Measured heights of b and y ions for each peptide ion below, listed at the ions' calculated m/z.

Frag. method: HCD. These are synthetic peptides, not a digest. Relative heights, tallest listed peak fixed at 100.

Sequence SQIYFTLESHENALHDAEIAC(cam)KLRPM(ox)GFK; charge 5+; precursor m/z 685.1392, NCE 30
peak 147.11 / 6 (y1)
peak 176.10 / 1 (y3^2)
peak 216.10 / 100 (b2)
peak 294.18 / 2 (y2)
peak 329.18 / 15 (b3)
peak 351.20 / 1 (y3)
peak 492.25 / 2 (b4)
peak 551.28 / 1 (y14^3)
peak 590.95 / 1 (b15^3)
peak 595.29 / 3 (y5)
peak 596.97 / 8 (y15^3)
peak 612.32 / 2 (y10^2)
peak 634.66 / 2 (y16^3)
peak 639.31 / 2 (b5)
peak 658.34 / 1 (y17^3)
peak 668.87 / 2 (y11^2)
peak 696.36 / 2 (y18^3)
peak 739.37 / 4 (y19^3)
peak 751.39 / 2 (y6)
peak 768.90 / 6 (y13^2)
peak 785.06 / 4 (y20^3)
peak 814.07 / 10 (y21^3)
peak 826.42 / 10 (y14^2)
peak 857.08 / 9 (y22^3)
peak 894.78 / 8 (y23^3)
peak 894.95 / 5 (y15^2)
peak 928.46 / 19 (y24^3)
peak 977.48 / 13 (y25^3)
peak 987.01 / 2 (y17^2)
peak 1031.84 / 4 (y26^3)
peak 1044.03 / 3 (y18^2)
peak 1108.55 / 2 (y19^2)
peak 1223.64 / 2 (y10)

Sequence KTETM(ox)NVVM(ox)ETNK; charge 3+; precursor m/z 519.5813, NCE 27
peak 147.11 / 1 (y1)
peak 230.15 / 1 (b2)
peak 261.16 / 3 (y2)
peak 304.14 / 5 (b5^2)
peak 319.64 / 3 (y5^2)
peak 359.19 / 4 (b3)
peak 361.16 / 18 (b6^2)
peak 362.20 / 5 (y3)
peak 369.18 / 11 (y6^2)
peak 410.70 / 14 (b7^2)
peak 418.71 / 2 (y7^2)
peak 460.23 / 5 (b8^2)
peak 460.24 / 5 (b4)
peak 491.25 / 9 (y4)
peak 533.75 / 1 (b9^2)
peak 607.28 / 15 (b5)
peak 638.28 / 62 (y5)
peak 721.32 / 51 (b6)
peak 737.35 / 100 (y6)
peak 820.39 / 23 (b7)
peak 836.42 / 3 (y7)
peak 919.46 / 4 (b8)
peak 950.46 / 3 (y8)

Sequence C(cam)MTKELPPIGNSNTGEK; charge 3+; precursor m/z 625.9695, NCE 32
peak 147.11 / 16 (y1)
peak 292.08 / 16 (b2)
peak 333.18 / 5 (y3)
peak 393.13 / 7 (b3)
peak 430.70 / 41 (b7^2)
peak 434.22 / 12 (y4)
peak 479.23 / 24 (b8^2)
peak 508.75 / 7 (y10^2)
peak 548.27 / 6 (y5)
peak 557.28 / 55 (y11^2)
peak 635.30 / 14 (y6)
peak 650.26 / 16 (b5)
peak 749.34 / 17 (y7)
peak 763.35 / 36 (b6)
peak 806.36 / 100 (y8)
peak 858.44 / 4 (y16^2)
peak 860.40 / 13 (b7)
peak 919.45 / 32 (y9)
peak 1016.50 / 53 (y10)
peak 1113.55 / 5 (y11)

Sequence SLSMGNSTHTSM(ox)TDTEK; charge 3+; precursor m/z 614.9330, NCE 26
peak 147.11 / 1 (y1)
peak 201.12 / 21 (b2)
peak 276.16 / 1 (y2)
peak 288.16 / 6 (b3)
peak 377.20 / 2 (y3)
peak 458.20 / 1 (b9^2)
peak 492.23 / 1 (y4)
peak 533.23 / 1 (y9^2)
peak 583.75 / 1 (y10^2)
peak 593.28 / 1 (y5)
peak 627.27 / 2 (y11^2)
peak 684.29 / 3 (y12^2)
peak 712.80 / 29 (y13^2)
peak 740.31 / 1 (y6)
peak 778.32 / 16 (y14^2)
peak 821.84 / 100 (y15^2)
peak 827.35 / 2 (y7)
peak 878.38 / 1 (y16^2)
peak 928.39 / 3 (y8)
peak 1065.45 / 2 (y9)
peak 1166.50 / 1 (y10)
peak 1253.53 / 1 (y11)

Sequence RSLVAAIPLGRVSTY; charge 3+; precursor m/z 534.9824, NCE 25
peak 182.08 / 3 (y1)
peak 228.65 / 1 (b4^2)
peak 264.17 / 1 (b5^2)
peak 283.13 / 2 (y2)
peak 299.69 / 12 (b6^2)
peak 356.23 / 5 (b7^2)
peak 357.22 / 1 (b3)
peak 370.16 / 1 (y3)
peak 398.22 / 1 (y7^2)
peak 404.76 / 3 (b8^2)
peak 446.75 / 100 (y8^2)
peak 456.29 / 1 (b4)
peak 461.30 / 1 (b9^2)
peak 469.23 / 1 (y4)
peak 503.29 / 2 (y9^2)
peak 527.33 / 6 (b5)
peak 567.86 / 1 (b11^2)
peak 598.37 / 39 (b6)
peak 617.39 / 1 (b12^2)
peak 625.33 / 1 (y5)
peak 660.91 / 2 (b13^2)
peak 682.35 / 5 (y6)
peak 711.45 / 28 (b7)
peak 795.44 / 3 (y7)
peak 892.49 / 26 (y8)
peak 1005.57 / 1 (y9)

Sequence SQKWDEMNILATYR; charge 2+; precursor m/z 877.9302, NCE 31
peak 175.12 / 16 (y1)
peak 216.10 / 59 (b2)
peak 338.18 / 9 (y2)
peak 344.19 / 14 (b3)
peak 439.23 / 22 (y3)
peak 510.27 / 32 (y4)
peak 530.27 / 35 (b4)
peak 623.35 / 34 (y5)
peak 645.30 / 13 (b5)
peak 706.34 / 2 (y11^2)
peak 736.44 / 14 (y6)
peak 770.38 / 62 (y12^2)
peak 774.34 / 7 (b6)
peak 834.41 / 4 (y13^2)
peak 850.48 / 31 (y7)
peak 905.38 / 4 (b7)
peak 981.52 / 34 (y8)
peak 1019.43 / 2 (b8)
peak 1110.56 / 42 (y9)
peak 1132.51 / 4 (b9)
peak 1225.59 / 88 (y10)
peak 1245.59 / 2 (b10)
peak 1316.63 / 2 (b11)
peak 1411.67 / 100 (y11)
peak 1417.68 / 1 (b12)
peak 1539.76 / 18 (y12)

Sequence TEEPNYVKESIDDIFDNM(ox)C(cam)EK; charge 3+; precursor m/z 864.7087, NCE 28
peak 147.11 / 7 (y1)
peak 231.10 / 100 (b2)
peak 360.14 / 48 (b3)
peak 436.19 / 11 (y3)
peak 480.18 / 16 (y7^2)
peak 536.73 / 3 (y8^2)
peak 545.76 / 3 (b9^2)
peak 571.24 / 2 (b5)
peak 583.22 / 6 (y4)
peak 697.26 / 26 (y5)
peak 703.33 / 4 (b12^2)
peak 734.30 / 10 (b6)
peak 760.84 / 20 (b13^2)
peak 812.29 / 46 (y6)
peak 833.37 / 10 (b7)
peak 880.38 / 9 (y14^2)
peak 929.91 / 6 (y15^2)
peak 959.36 / 82 (y7)
peak 1011.45 / 5 (y16^2)
peak 1068.47 / 4 (y17^2)
peak 1072.44 / 12 (y8)
peak 1116.99 / 53 (y18^2)
peak 1177.54 / 7 (b10)
peak 1181.51 / 12 (y19^2)
peak 1187.47 / 12 (y9)
peak 1290.62 / 5 (b11)
peak 1302.50 / 15 (y10)
peak 1520.68 / 11 (b13)

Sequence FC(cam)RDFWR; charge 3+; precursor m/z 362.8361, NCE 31
peak 175.12 / 22 (y1)
peak 232.61 / 1 (b3^2)
peak 254.64 / 1 (y3^2)
peak 290.12 / 1 (b4^2)
peak 308.11 / 1 (b2)
peak 361.20 / 15 (y2)
peak 390.20 / 11 (y5^2)
peak 464.21 / 1 (b3)
peak 470.22 / 100 (y6^2)
peak 508.27 / 17 (y3)
peak 579.23 / 12 (b4)
peak 623.29 / 12 (y4)
peak 726.30 / 1 (b5)

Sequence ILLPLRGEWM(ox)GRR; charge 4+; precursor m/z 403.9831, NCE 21
peak 175.12 / 1 (y1)
peak 194.62 / 1 (y3^2)
peak 227.18 / 9 (b2)
peak 340.26 / 1 (b3)
peak 361.18 / 2 (y5^2)
peak 388.24 / 1 (y3)
peak 392.87 / 1 (y9^3)
peak 425.22 / 26 (y10^3)
peak 454.21 / 1 (y7^2)
peak 462.92 / 100 (y11^3)
peak 500.61 / 68 (y12^3)
peak 535.28 / 1 (y4)
peak 588.81 / 1 (y9^2)
peak 637.33 / 5 (y10^2)
peak 693.87 / 1 (y11^2)

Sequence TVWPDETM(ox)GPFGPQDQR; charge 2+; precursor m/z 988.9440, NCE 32
peak 175.12 / 9 (y1)
peak 201.12 / 18 (b2)
peak 303.18 / 55 (y2)
peak 387.20 / 8 (b3)
peak 418.20 / 9 (y3)
peak 484.26 / 3 (b4)
peak 546.26 / 2 (y4)
peak 625.29 / 1 (y11^2)
peak 643.32 / 28 (y5)
peak 700.34 / 45 (y6)
peak 795.85 / 100 (y14^2)
peak 847.41 / 7 (y7)
peak 888.89 / 85 (y15^2)
peak 944.46 / 33 (y8)
peak 976.41 / 1 (b8)
peak 1001.48 / 60 (y9)
peak 1148.52 / 18 (y10)
peak 1249.56 / 18 (y11)
peak 1378.61 / 8 (y12)
peak 1493.63 / 8 (y13)
peak 1590.69 / 32 (y14)